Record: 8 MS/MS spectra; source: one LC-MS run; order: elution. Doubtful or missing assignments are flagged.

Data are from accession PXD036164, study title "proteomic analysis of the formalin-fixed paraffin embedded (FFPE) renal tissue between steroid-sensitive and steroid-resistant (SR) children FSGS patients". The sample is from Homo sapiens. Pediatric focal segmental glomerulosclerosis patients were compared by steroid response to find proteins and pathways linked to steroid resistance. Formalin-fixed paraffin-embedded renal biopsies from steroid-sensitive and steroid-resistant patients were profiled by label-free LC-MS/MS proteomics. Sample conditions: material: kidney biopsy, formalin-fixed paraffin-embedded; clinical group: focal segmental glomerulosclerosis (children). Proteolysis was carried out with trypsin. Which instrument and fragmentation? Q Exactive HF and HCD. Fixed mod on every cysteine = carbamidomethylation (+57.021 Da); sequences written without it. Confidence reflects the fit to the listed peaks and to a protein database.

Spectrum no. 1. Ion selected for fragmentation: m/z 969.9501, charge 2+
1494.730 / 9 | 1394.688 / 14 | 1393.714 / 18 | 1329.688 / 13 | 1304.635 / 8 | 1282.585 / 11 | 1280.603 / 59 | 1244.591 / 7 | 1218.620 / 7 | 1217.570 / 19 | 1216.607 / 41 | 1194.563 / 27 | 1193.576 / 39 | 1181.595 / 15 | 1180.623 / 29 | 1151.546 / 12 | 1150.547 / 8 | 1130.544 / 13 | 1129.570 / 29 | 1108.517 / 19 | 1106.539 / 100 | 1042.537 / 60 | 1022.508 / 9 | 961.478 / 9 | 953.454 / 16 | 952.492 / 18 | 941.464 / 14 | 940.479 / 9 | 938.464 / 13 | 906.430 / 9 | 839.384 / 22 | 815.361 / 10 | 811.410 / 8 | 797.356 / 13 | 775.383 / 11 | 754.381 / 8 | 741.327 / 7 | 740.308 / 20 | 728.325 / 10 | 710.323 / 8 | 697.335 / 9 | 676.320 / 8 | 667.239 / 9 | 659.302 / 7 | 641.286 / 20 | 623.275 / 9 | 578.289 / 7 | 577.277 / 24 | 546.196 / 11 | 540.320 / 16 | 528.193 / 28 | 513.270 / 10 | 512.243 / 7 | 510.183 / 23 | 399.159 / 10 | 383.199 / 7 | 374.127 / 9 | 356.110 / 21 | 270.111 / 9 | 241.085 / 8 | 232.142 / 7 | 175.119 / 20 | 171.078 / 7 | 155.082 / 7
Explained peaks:
m/z 175.119: y1
m/z 232.142: y2
m/z 577.277: y5
m/z 740.308: y6
m/z 839.384: y7
m/z 1106.539: y10
m/z 1193.576: y11
m/z 1280.603: y12
m/z 697.335: y13^2
m/z 1494.730: y14
m/z 374.127: b3
m/z 775.383: y7-CH4SO
m/z 1042.537: y10-CH4SO
m/z 1129.570: y11-CH4SO
m/z 1216.607: y12-CH4SO
m/z 1329.688: y13-CH4SO
m/z 241.085: b2-H2O
m/z 356.110: b3-H2O
m/z 528.193: b5-H2O
m/z 641.286: b6-H2O
Top hit: EEDATLSSPAVVM[Dioxidation]PTM[Oxidation]GR (confidence 0.70) / EEDATLSSPAVVM[Dioxidation]P[Oxidation]TMGR (confidence 0.20)
The site of the modification is ambiguous.
From protein: Methylmalonate-semialdehyde/malonate-semialdehyde dehydrogenase [acylating], mitochondrial (ALDH6A1, Q02252)
Precursor neutral mass: 1937.886 Da

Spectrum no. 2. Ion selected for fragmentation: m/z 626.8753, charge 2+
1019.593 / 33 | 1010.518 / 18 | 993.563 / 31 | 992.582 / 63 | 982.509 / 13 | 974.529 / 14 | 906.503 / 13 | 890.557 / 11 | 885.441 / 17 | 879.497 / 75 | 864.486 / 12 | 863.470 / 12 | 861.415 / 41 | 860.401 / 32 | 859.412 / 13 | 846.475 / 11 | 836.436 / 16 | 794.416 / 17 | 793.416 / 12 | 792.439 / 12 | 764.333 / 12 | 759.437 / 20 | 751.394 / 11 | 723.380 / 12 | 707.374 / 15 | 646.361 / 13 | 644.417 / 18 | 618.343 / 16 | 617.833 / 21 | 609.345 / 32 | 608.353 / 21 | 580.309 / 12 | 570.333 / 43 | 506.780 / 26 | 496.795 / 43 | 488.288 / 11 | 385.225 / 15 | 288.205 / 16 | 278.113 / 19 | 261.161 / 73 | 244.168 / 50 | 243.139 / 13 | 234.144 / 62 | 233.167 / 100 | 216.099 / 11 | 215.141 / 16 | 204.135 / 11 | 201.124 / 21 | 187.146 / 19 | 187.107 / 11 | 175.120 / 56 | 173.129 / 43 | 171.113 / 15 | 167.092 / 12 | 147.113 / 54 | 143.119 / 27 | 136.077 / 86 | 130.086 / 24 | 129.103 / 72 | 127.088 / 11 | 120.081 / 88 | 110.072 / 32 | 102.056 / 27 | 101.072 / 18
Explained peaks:
m/z 147.113: y1
m/z 234.144: y2
m/z 879.497: y8
m/z 992.582: y9
m/z 496.795: y9^2
m/z 570.333: y10^2
m/z 261.161: b2
m/z 488.288: b5
m/z 644.417: b6
m/z 890.557: b8
m/z 1019.593: b9
m/z 129.103: y1-H2O
m/z 130.086: y1-NH3
m/z 233.167: a2
m/z 102.056: Imm-E
m/z 120.081: Imm-F
Top hit: LFIGGK[Dimethyl]FVESK (confidence 0.85)
From protein: Methylmalonate-semialdehyde/malonate-semialdehyde dehydrogenase [acylating], mitochondrial (ALDH6A1, Q02252)
Precursor neutral mass: 1251.736 Da
Residues whose order the peaks leave open: F7-V8

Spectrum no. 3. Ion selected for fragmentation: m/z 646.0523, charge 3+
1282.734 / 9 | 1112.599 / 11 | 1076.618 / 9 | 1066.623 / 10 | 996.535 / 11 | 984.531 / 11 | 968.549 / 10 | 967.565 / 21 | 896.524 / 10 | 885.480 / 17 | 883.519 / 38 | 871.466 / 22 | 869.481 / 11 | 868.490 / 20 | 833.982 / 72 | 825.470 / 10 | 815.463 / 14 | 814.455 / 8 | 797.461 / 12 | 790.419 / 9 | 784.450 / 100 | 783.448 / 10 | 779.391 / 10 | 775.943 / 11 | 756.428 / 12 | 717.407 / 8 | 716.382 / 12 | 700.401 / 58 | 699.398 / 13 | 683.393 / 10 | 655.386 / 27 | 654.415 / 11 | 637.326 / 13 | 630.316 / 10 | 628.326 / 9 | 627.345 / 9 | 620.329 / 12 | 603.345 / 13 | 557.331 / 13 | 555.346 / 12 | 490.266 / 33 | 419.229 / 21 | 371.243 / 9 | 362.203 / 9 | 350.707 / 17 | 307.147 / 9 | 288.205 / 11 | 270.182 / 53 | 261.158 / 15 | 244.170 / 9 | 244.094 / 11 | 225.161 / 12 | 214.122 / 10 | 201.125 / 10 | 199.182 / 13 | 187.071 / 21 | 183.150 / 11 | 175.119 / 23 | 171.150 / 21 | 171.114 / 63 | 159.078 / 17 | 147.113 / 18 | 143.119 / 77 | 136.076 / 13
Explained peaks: none
Top hit: unassigned
Precursor neutral mass: 1935.135 Da

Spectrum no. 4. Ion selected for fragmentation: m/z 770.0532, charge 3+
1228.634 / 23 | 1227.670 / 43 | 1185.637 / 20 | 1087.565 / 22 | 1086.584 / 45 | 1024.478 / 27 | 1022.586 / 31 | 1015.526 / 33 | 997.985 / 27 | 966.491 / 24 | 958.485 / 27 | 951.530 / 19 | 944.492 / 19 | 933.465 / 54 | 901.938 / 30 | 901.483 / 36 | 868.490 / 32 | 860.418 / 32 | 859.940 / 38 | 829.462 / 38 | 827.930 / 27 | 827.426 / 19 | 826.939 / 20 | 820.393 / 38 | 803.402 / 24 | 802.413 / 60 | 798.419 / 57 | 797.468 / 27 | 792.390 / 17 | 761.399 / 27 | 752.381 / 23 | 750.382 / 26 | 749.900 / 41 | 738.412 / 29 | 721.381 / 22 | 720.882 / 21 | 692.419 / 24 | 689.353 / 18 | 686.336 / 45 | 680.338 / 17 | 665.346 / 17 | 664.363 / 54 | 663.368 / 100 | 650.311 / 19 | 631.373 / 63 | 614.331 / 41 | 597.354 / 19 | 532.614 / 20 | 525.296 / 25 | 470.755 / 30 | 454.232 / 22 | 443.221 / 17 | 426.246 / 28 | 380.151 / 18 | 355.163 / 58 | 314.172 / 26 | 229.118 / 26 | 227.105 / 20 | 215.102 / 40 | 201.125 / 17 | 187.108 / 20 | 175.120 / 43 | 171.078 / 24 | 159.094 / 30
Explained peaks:
m/z 175.120: y1
m/z 426.246: y4
m/z 663.368: y12^2
m/z 720.882: y13^2
m/z 802.413: y14^2
m/z 859.940: y15^2
m/z 933.465: y16^2
m/z 997.985: y17^2
m/z 215.102: b2
m/z 314.172: b3
m/z 443.221: b4
m/z 631.373: y12-CH4SO^2
m/z 827.930: y15-CH4SO^2
m/z 187.108: a2
m/z 721.381: y13^2 M+1
Top hit: VDVEFDYDGPLM[Oxidation]K[Dimethyl]TEVPGPR (confidence 0.30)
Precursor neutral mass: 2307.138 Da

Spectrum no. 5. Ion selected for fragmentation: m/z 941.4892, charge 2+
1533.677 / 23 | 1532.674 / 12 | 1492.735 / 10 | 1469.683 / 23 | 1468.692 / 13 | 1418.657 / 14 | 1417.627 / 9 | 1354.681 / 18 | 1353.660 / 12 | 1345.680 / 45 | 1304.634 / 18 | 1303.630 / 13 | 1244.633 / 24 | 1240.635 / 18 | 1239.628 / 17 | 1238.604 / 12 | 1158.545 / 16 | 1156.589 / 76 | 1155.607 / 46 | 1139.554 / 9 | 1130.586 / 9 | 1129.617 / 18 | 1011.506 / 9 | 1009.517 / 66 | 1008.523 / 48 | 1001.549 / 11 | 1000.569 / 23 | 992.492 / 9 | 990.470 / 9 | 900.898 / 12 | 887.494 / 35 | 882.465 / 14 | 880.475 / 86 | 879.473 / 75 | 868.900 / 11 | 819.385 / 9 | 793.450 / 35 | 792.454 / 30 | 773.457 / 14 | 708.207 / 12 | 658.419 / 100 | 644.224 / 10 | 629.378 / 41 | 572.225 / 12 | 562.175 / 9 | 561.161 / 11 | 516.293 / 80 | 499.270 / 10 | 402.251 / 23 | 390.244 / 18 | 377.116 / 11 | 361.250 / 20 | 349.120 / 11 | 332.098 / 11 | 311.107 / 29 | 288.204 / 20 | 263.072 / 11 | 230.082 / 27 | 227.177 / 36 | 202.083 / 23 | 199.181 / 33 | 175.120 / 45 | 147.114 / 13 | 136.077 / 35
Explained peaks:
m/z 147.114: y1
m/z 361.250: y3
m/z 658.419: y6
m/z 773.457: y7
m/z 887.494: y8
m/z 1129.617: y10
m/z 1244.633: y11
m/z 1345.680: y12
m/z 1492.735: y13
m/z 227.177: b2
m/z 390.244: b3
m/z 819.385: y14-H2O^2
m/z 199.181: a2
m/z 136.077: Imm-Y
Top hit: ILYM[Oxidation]TDE[Methyl]VNDPSLTIK (confidence 0.55)
Precursor neutral mass: 1880.964 Da

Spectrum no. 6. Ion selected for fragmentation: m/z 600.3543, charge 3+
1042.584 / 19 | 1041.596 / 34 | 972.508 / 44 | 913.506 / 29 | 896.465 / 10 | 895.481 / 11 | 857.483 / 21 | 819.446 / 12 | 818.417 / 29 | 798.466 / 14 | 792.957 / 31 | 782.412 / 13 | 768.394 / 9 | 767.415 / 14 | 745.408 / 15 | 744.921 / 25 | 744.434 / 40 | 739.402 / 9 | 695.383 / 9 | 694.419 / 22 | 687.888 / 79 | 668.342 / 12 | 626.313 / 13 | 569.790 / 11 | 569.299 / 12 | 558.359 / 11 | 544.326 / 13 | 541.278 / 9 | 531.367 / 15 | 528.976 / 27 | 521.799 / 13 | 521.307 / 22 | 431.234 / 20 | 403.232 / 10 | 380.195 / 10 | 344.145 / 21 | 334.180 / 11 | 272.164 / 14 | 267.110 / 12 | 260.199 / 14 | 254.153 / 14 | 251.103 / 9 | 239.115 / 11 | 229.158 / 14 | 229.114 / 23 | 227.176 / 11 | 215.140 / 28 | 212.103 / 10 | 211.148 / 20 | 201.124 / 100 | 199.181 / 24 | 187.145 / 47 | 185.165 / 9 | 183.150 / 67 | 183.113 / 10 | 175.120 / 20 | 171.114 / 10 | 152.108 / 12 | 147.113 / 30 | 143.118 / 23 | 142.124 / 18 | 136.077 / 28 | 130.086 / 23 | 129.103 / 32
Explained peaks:
m/z 147.113: y1
m/z 260.199: y2
m/z 558.359: y5
m/z 1041.596: y9
m/z 521.307: y9^2
m/z 687.888: y12^2
m/z 744.434: y13^2
m/z 792.957: y14^2
m/z 528.976: y14^3
m/z 215.140: b2
m/z 129.103: y1-H2O
m/z 130.086: y1-NH3
m/z 187.145: a2
m/z 334.180: IGY internal
m/z 431.234: PIGY internal
m/z 136.077: Imm-Y
Top hit: LTPIGYIPK[Methyl]EDALNLK (confidence 0.25) / LTPIGYIPKE[Methyl]DALNLK (confidence 0.10) / LTPIGYIPKED[Methyl]ALNLK (confidence 0.05)
The site of the modification is ambiguous.
Precursor neutral mass: 1798.041 Da

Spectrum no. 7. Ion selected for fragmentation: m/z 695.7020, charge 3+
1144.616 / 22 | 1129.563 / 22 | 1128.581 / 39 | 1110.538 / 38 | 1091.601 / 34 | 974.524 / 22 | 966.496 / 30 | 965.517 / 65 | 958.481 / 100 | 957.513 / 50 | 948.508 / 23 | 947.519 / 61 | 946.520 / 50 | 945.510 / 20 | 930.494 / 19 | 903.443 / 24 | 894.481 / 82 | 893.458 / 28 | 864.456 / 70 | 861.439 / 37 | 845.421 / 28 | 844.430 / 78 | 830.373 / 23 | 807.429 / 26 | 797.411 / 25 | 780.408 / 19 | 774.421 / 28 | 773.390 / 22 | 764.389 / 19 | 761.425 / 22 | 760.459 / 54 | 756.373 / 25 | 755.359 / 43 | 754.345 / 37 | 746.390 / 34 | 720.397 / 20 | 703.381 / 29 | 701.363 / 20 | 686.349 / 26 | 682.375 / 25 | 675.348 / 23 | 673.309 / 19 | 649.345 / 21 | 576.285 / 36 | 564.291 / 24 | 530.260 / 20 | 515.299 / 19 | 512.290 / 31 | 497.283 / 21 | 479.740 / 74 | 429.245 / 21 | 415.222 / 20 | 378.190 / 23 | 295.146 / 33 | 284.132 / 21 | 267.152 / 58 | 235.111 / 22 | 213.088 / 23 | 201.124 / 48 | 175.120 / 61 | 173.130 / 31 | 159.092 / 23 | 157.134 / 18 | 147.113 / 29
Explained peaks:
m/z 175.120: y1
m/z 720.397: y6
m/z 807.429: y7
m/z 864.456: y8
m/z 965.517: y9
m/z 1128.581: y10
m/z 686.349: b6
m/z 773.390: b7
m/z 844.430: b8
m/z 957.513: b9
m/z 703.381: y6-NH3
m/z 1110.538: y10-H2O
m/z 497.283: b4-NH3
m/z 756.373: b7-NH3
m/z 378.190: b7-H2O^2
Top hit: M[Oxidation]K[Dimethyl]PLDGSALYTGSALDFVR (confidence 0.60) / MK[Dimethyl]P[Oxidation]LDGSALYTGSALDFVR (confidence 0.25)
The site of the modification is ambiguous.
From protein: Collagen alpha-3(VI) chain (COL6A3, P12111)
Precursor neutral mass: 2084.084 Da

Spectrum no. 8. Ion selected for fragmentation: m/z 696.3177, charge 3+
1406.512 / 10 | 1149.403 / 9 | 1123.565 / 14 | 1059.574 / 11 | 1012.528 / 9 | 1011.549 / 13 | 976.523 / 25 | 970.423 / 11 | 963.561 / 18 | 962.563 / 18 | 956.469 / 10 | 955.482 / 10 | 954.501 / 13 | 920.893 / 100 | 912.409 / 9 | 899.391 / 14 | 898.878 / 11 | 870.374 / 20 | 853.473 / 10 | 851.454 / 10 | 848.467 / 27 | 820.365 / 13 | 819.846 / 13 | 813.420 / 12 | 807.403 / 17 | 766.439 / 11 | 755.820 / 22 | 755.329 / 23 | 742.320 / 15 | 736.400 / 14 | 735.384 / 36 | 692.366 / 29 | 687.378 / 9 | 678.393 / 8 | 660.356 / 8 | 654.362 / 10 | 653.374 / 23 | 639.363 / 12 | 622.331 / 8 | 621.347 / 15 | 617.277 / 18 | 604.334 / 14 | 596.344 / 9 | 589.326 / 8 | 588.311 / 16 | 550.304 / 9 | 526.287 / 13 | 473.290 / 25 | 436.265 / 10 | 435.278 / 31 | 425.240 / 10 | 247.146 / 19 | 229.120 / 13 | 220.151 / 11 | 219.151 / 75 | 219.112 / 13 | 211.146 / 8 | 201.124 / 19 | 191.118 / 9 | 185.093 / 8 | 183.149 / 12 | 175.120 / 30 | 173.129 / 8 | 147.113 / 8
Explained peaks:
m/z 175.120: y1
m/z 435.278: y3
m/z 550.304: y4
m/z 621.347: y5
m/z 692.366: y6
m/z 617.277: y10^2
m/z 755.329: y12^2
m/z 819.846: y13^2
m/z 870.374: y14^2
m/z 920.893: y15^2
m/z 970.423: y16^2
m/z 247.146: b2
m/z 219.151: a2
Top hit: FVTTEFEPCFDAADFIR and a sodium ion in place of a proton (+21.982 Da), position not fixed by the fragments (confidence 0.90)
From protein: Glycine amidinotransferase, mitochondrial (GATM, P50440)
Precursor neutral mass: 2085.931 Da